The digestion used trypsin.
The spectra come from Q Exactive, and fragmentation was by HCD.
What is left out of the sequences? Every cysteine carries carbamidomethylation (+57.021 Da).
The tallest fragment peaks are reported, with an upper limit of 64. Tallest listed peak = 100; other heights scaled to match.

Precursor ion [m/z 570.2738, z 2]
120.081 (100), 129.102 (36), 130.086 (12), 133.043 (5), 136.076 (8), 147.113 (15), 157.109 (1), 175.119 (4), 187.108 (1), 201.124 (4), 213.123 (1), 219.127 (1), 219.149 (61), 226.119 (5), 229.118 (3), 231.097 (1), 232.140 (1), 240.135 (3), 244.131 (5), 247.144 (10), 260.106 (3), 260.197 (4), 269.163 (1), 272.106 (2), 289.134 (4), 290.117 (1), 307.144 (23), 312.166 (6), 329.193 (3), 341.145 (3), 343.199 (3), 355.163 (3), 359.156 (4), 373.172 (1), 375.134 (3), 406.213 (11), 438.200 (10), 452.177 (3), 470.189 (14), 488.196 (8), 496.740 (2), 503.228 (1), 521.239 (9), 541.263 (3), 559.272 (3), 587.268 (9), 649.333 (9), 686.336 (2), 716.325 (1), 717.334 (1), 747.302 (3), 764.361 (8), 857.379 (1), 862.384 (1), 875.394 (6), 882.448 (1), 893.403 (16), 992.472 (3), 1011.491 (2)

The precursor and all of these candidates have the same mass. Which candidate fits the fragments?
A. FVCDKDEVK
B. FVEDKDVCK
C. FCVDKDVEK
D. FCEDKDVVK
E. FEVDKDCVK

B - FVEDKDVCK. Matching b and y ions: 5 for A, 10 for B, 3 for C, 3 for D and 7 for E.

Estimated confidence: very high
Fragment annotation:
| m/z | ion |
|---|---|
| 147.113 | y(1) |
| 307.144 | y(2) |
| 406.213 | y(3) |
| 521.239 | y(4) |
| 649.333 | y(5) |
| 764.361 | y(6) |
| 893.403 | y(7) |
| 992.472 | y(8) |
| 496.740 | y(8) 2+ |
| 247.144 | b(2) |
| 129.102 | y(1)-H2O |
| 130.086 | y(1)-NH3 |
| 289.134 | y(2)-H2O |
| 290.117 | y(2)-NH3 |
| 503.228 | y(4)-H2O |
| 875.394 | y(7)-H2O |
| 438.200 | y(7)-H2O 2+ |
| 716.325 | b(6)-H2O |
| 359.156 | b(6)-NH3 2+ |
| 219.149 | a(2) |
| 201.124 | internal-VE-CO |
| 229.118 | internal-VE |
| 244.131 | internal-DK |
| 260.106 | internal-VC |
| 343.199 | internal-KDV |
| 355.163 | internal-EDK-H2O |
| 373.172 | internal-EDK |
| 375.134 | internal-DVC |
| 488.196 | internal-EDKD |
| 120.081 | F immonium |
| 133.043 | C(cam) immonium |